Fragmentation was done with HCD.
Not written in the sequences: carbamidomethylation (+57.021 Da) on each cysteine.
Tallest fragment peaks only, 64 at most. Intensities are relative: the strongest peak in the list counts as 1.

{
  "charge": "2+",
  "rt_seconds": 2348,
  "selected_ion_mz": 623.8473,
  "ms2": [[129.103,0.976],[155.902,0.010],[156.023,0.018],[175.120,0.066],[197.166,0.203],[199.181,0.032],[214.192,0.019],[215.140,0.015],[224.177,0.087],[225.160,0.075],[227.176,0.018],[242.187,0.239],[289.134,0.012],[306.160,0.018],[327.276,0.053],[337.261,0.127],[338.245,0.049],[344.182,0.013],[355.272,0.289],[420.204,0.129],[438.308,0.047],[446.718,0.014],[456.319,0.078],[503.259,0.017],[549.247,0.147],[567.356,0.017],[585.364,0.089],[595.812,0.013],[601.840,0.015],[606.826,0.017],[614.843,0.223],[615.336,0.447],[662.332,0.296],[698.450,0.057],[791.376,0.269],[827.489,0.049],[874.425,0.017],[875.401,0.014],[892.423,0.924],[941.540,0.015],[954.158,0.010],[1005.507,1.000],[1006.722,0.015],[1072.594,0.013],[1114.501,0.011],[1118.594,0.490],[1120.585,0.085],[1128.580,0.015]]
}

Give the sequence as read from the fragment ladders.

Taking the precursor at m/z 623.8473 with its charge of 2+, we get a neutral mass of 1245.680 Da.

y ions read from the C-terminal end; the starting point is water plus a proton (19.018):
y1 175.120: +156.102 = R
y2 306.160: +131.040 = M
y3 420.204: +114.044 = N
y4 549.247: +129.043 = E
y5 662.332: +113.085 = L/I
y6 791.376: +129.044 = E
y7 892.423: +101.047 = T
y8 1005.507: +113.084 = L/I
y9 1118.594: +113.087 = L/I
From: last y ion; to: whole peptide (MH+); difference: 128.09 = K

b ions in order from the N-terminus, measured from a proton (1.007):
b2 242.187: +241.180 = maybe K + L/I; order not shown
b3 355.272: +113.085 = L/I
b4 456.319: +101.047 = T
b5 585.364: +129.045 = E
b6 698.450: +113.086 = L/I
b7 827.489: +129.039 = E
b8 941.540: +114.051 = N
Going from the last b ion to the whole peptide (MH+ minus water): 287.14 = maybe M + R, or T + W; order not shown

We match the spectrum to KLITEIENMR, calculated mass 1245.675 Da. The ladders do not distinguish L from I.

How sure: 0.99
Matched peaks: 175.120 -> y1+; 199.181 -> LI-CO internal; 214.192 -> a2+; 215.140 -> IT internal; 224.177 -> b2-H2O+; 225.160 -> b2-NH3+; 227.176 -> LI internal; 242.187 -> b2+; 289.134 -> y2-NH3+; 306.160 -> y2+; 327.276 -> a3+; 337.261 -> b3-H2O+; 338.245 -> b3-NH3+; 344.182 -> ITE internal; 355.272 -> b3+; 420.204 -> y3+; 438.308 -> b4-H2O+; 446.718 -> y7++; 456.319 -> b4+; 503.259 -> y8++; 549.247 -> y4+; 567.356 -> b5-H2O+; 585.364 -> b5+; 614.843 -> precursor-H2O++; 615.336 -> precursor-NH3++; 662.332 -> y5+; 698.450 -> b6+; 791.376 -> y6+; 827.489 -> b7+; 875.401 -> y7-NH3+; 892.423 -> y7+; 941.540 -> b8+; 1005.507 -> y8+; 1118.594 -> y9+